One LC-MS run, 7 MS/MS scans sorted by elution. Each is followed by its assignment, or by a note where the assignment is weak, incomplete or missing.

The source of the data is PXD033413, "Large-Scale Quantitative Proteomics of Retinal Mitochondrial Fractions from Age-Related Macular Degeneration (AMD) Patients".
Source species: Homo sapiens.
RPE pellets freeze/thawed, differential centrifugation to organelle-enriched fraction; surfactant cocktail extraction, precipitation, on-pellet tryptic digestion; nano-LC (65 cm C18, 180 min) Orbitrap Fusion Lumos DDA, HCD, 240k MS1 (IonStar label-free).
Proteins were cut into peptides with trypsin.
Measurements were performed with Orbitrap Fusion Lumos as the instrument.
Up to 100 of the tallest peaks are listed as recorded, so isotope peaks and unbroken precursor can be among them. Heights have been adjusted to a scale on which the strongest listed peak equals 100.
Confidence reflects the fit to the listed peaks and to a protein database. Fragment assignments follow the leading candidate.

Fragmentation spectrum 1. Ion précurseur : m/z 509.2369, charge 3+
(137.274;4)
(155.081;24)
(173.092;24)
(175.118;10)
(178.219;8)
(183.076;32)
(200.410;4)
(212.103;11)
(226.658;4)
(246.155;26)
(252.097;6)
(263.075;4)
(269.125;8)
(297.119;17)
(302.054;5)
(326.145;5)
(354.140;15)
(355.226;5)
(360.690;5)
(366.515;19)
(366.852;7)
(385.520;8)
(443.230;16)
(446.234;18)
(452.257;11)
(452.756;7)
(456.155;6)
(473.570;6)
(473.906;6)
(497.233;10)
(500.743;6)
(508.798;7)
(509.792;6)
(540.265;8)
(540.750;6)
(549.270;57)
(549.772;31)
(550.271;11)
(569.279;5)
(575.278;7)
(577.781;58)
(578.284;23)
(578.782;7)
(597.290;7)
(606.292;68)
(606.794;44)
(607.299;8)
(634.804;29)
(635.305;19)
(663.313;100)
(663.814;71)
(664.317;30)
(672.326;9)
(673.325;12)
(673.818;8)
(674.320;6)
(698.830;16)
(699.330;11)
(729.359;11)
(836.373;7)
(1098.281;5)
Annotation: y1 175.118 | y2 246.155 | y4 446.234 | y5 575.278 | y6 672.326 | y7 729.359 | y8(2+) 443.230 | y9(2+) 500.743 | y10(2+) 549.270 | y11(2+) 577.781 | y12(2+) 606.292 | y13(2+) 634.804 | y14(2+) 663.313 | y15(2+) 698.830 | y10-H2O(2+) 540.265 | y10-NH3(2+) 540.750 | y12-H2O(2+) 597.290 | b2-H2O 183.076 | b4-H2O 297.119 | b5-H2O 354.140 | b10-H2O 836.373 | a2 173.092 | int(GP) 155.081 | int(GGP) 212.103 | int(GGGP) 269.125 | y10(2+) iso1 549.772 | y10(2+) iso2 550.271 | y11(2+) iso1 578.284 | y11(2+) iso2 578.782 | y12(2+) iso1 606.794 | y12(2+) iso2 607.299 | y13(2+) iso1 635.305 | y14(2+) iso1 663.814 | y14(2+) iso2 664.317 | y15(2+) iso1 699.330
Ranking:
#1 EAGGGGPDRGPEAEAR	99%

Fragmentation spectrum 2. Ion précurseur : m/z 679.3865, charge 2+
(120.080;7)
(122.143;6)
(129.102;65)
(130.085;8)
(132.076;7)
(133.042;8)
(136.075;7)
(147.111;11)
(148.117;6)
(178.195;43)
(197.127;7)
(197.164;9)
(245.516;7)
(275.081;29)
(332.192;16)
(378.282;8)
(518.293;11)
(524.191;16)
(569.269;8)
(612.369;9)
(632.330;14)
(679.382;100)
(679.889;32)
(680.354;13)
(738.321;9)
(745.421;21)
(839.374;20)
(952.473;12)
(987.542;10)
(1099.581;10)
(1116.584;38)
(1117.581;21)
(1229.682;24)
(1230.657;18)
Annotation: y1 147.111 | y3 332.192 | y5 518.293 | y6 632.330 | y7 745.421 | y9 987.542 | y10 1116.584 | y11 1229.682 | y1-H2O 129.102 | y1-NH3 130.085 | y10-NH3 1099.581 | parent(2+) 679.382 | parent(2+) iso1 679.889 | y10 iso1 1117.581
Ranking:
#1 KLEELLNSVGQK	99%

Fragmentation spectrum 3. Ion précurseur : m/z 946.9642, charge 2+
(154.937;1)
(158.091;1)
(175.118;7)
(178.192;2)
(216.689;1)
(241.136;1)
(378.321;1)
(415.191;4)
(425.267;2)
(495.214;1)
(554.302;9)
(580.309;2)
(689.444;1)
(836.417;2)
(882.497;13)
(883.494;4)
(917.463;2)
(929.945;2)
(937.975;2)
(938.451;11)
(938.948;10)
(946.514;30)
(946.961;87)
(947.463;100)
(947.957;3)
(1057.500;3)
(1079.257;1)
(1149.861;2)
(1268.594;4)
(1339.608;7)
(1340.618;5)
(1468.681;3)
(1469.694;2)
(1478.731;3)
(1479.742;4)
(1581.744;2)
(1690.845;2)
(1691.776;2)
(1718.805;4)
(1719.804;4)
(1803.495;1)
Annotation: y1 175.118 | y4 554.302 | y9 1057.500 | y11 1268.594 | y13 1478.731 | b3 415.191 | b7 836.417 | b12 1339.608 | b14 1581.744 | b15 1718.805 | y1-NH3 158.091 | b4-NH3 495.214 | parent-NH3(2+) 938.451 | parent(2+) 946.961 | parent-NH3(2+) iso1 938.948 | parent(2+) iso1 947.463 | parent(2+) iso2 947.957 | b12 iso1 1340.618 | y13 iso1 1479.742 | b15 iso1 1719.804
Ranking:
#1 REEPLPNPGSFDELHR	90%

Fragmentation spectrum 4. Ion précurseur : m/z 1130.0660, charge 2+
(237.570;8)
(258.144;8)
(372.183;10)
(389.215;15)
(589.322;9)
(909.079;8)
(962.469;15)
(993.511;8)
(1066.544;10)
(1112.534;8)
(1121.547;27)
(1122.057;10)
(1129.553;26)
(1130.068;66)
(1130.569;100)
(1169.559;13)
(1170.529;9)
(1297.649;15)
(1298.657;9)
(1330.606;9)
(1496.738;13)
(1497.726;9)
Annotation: y3 389.215 | y9 1169.559 | y10 1297.649 | b8 962.469 | b12 1496.738 | y2-NH3 258.144 | y3-NH3 372.183 | parent-NH3(2+) 1121.547 | parent(2+) 1130.068 | parent-NH3(2+) iso1 1122.057 | parent(2+) iso1 1130.569 | y10 iso1 1298.657
Ranking:
#1 KGILEEYEKENYNFLNQK	60%
#2 anything else	40%

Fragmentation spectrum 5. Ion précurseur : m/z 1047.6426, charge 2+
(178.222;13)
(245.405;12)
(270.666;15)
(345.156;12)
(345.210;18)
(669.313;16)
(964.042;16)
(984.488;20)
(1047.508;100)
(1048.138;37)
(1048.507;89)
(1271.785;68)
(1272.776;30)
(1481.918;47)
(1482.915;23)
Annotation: y12 1271.785 | y14 1481.918 | y14 iso1 1482.915
Ranking:
#1 IKENKPLPPVPIPNLVGIR	60%
#2 anything else	40%

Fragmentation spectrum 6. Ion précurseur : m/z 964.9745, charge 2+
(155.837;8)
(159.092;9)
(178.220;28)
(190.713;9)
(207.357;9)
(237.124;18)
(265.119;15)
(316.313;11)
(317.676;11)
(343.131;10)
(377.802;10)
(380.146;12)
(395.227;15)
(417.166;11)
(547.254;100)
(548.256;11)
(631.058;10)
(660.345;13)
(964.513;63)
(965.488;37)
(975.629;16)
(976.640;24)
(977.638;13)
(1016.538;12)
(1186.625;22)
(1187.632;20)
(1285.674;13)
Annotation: y5 547.254 | y6 660.345 | y9 1016.538 | y11 1186.625 | y12 1285.674 | b2 265.119 | b3 380.146 | a2 237.124 | immonium W 159.092 | y5 iso1 548.256 | y11 iso1 1187.632
Ranking:
#1 TYDTYVGIGWLIPGMDK	90%

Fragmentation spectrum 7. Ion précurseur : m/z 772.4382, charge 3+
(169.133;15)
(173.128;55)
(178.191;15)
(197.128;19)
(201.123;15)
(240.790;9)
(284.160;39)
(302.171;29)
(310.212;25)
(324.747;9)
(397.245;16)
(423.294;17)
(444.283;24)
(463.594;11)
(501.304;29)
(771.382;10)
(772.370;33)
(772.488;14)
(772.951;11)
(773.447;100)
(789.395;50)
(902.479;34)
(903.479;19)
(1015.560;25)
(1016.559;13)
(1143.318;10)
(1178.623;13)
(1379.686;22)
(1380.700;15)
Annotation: y4 444.283 | y5 501.304 | y7 789.395 | y8 902.479 | y9 1015.560 | y10 1178.623 | b2 201.123 | b3 302.171 | b3-H2O 284.160 | b4-H2O 397.245 | a2 173.128 | int(PV-CO) 169.133 | int(PV) 197.128 | int(LPV) 310.212 | int(LPVI) 423.294 | y8 iso1 903.479 | y9 iso1 1016.559
Ranking:
#1 SITLPVILVNSYLIC[+57.0215]QGPLSK	90%